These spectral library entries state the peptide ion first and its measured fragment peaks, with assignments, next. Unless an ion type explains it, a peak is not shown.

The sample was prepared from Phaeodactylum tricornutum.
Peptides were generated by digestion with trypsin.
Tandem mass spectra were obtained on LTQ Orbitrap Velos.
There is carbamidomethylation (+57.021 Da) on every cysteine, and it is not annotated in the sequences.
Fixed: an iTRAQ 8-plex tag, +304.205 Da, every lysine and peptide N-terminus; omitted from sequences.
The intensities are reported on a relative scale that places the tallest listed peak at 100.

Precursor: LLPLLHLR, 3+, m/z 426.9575
110.071 6 H immonium
175.119 13 y1
183.149 16 internal LP-CO
211.144 10 internal LP
213.135 6 y3 2+
223.156 2 internal LH-CO
251.150 7 internal LH
269.676 3 y4 2+
271.175 1 y2-NH3
288.203 8 y2
305.210 16 intact tag
324.229 2 internal LPL
326.219 3 y5 2+
364.234 3 internal LLH
374.745 21 y6 2+
390.299 9 a1
408.235 7 y3-NH3
418.294 100 b1
425.262 25 y3
461.288 4 internal PLLH
503.384 6 a2
521.319 3 y4-NH3
531.378 44 b2
538.346 46 y4
574.375 3 internal PLLHL
634.402 2 y5-NH3
651.430 31 y5
713.521 2 a4
731.458 5 y6-NH3
741.514 4 b4
748.483 72 y6
861.569 2 y7
Confidence: 0.99

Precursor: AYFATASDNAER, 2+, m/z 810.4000
112.086 11 R-NH3 immonium
136.075 20 Y immonium
158.092 19 y1-NH3
173.090 10 internal AT
175.118 100 y1
226.118 9 internal ATA-H2O
244.129 7 internal ATA
287.134 11 y2-NH3
304.156 7 y2
348.249 14 a1
375.200 13 y3
376.245 79 b1
382.172 15 internal YFA
388.144 9 internal ASDN
472.213 15 y4-NH3
489.239 90 y4
511.317 16 a2
539.308 24 b2
604.262 6 y5
686.373 13 b3
691.308 8 y6
757.412 9 b4
762.326 7 y7
863.376 9 y8
934.416 19 y9
1244.569 14 y11
Confidence: 0.99

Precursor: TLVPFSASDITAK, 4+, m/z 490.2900
145.097 4 internal TA-CO
173.092 8 internal TA
217.133 16 internal PF-CO
245.128 12 internal PF
261.679 11 y2 2+
305.210 8 intact tag
312.203 5 y3 2+
314.149 4 internal PFS-H2O
332.161 12 internal PFS
403.196 5 internal PFSA
406.258 23 b1
451.315 80 y1
501.331 16 b2-H2O
519.341 100 b2
522.352 54 y2
590.415 7 a3
605.256 42 internal PFSASD
618.410 78 b3
623.399 39 y3
661.869 4 y10-H2O 2+
670.871 19 y10 2+
736.477 6 y4
851.513 6 y5
862.523 4 b5
938.543 7 y6
1009.578 3 y7
1096.610 9 y8
1222.657 7 b9
Confidence: 0.99

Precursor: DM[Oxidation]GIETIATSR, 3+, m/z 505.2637
112.086 18 R-NH3 immonium
158.091 20 y1-NH3
175.118 100 y1
392.238 63 a1
420.233 43 b1
434.233 32 y4
560.296 19 b3-CH4SO
567.272 18 b2
624.288 69 b3
648.369 33 y6
759.391 18 y7-H2O
777.396 46 y7
Confidence: 0.99

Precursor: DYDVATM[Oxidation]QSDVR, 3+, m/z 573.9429
101.071 2 Q immonium
136.076 7 Y immonium
175.119 10 y1
231.079 2 internal TM[Oxidation]-H2O
249.090 3 internal TM[Oxidation]
257.162 2 y2-NH3
274.187 45 y2
276.099 2 internal M[Oxidation]Q
279.097 6 internal YD
305.211 2 intact tag
376.173 4 y6 2+
389.214 4 y3
420.237 28 b1
453.211 4 y8-H2O 2+
476.245 13 y4
555.304 3 a2
583.298 11 b2
586.298 2 y5-H2O
587.279 6 y5-NH3
604.304 24 y5
687.342 13 y6-CH4SO
698.326 100 b3
751.339 11 y6
769.403 5 a4
788.388 18 y7-CH4SO
797.394 27 b4
852.388 15 y7
859.427 11 y8-CH4SO
868.432 14 b5
905.413 2 y8-H2O
923.425 8 y8
951.471 4 b6-H2O
Confidence: 0.99

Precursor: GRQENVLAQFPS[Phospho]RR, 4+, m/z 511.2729
166.114 1 y2 2+
175.118 2 y1
249.149 1 y4-H3PO4 2+
259.668 1 b2 2+
445.238 2 b5 2+
486.774 100 precursor-H3PO4 4+
487.025 80 precursor-H3PO4 4+ isotope
494.777 4 b6 2+
497.297 2 y4-H3PO4
551.316 2 b7 2+
585.337 1 y10-H3PO4 2+
586.839 3 b8 2+
650.866 3 b9 2+
Confidence: 0.99